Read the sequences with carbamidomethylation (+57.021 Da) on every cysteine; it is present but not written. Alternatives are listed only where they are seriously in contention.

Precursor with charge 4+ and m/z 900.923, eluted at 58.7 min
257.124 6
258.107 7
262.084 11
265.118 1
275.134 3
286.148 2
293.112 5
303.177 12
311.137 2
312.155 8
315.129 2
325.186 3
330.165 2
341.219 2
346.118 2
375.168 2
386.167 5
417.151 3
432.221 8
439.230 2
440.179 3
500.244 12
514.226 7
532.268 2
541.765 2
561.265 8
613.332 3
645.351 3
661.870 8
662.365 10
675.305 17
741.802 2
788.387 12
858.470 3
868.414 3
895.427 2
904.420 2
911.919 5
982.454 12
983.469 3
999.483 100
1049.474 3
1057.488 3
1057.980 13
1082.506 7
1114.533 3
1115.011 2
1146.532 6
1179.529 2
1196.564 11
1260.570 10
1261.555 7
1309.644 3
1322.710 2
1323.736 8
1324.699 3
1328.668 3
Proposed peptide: ADAQQN(+0.98)KFNKDQQSAFYEILNM(+15.99)PNLNEEQR
Chance of being right: 70%
Competing matches: ADAQQNKFN(+0.98)KDQQSAFYEILNM(+15.99)PNLNEEQR (10%); ADAQQNKFNKDQQ(+0.98)SAFYEILNM(+15.99)PNLNEEQR (5%)
Protein match: Immunoglobulin G-binding protein A (spa, P38507)
Location: 93-122
Interpreted peaks for the first candidate: {"303.177": "y2", "432.221": "y3", "561.265": "y4", "675.305": "y5", "788.387": "y6", "999.483": "y8", "500.244": "y8++", "1260.570": "y10", "258.107": "b3", "386.167": "b4", "514.226": "b5", "904.420": "b8", "1146.532": "b10", "911.919": "b16++", "1057.980": "b18++", "1114.533": "b19++", "286.148": "y2-NH3", "982.454": "y8-NH3", "1196.564": "y10-CH4SO", "1309.644": "y11-CH4SO", "1049.474": "b18-NH3++", "257.124": "QQ internal", "262.084": "NM(+15.99) internal", "265.118": "YE-CO internal", "293.112": "YE internal", "311.137": "FY internal", "315.129": "DAQ internal", "325.186": "PNL internal", "341.219": "ILN internal", "375.168": "LNM(+15.99) internal", "439.230": "PNLN internal", "440.179": "FYE internal"}

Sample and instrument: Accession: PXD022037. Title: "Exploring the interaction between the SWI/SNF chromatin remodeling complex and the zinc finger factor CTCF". The specimen is from Homo sapiens. Recorded for this sample: strain: WiT49; material: cell lysate immunoprecipitate; genotype: CTCF overexpression; treatment: anti-CTCF immunoprecipitation; lysate pretreatment: Benzonase. Protein digestion was performed with trypsin. The fragmentation method was HCD, and the measurements were made on Q Exactive HF.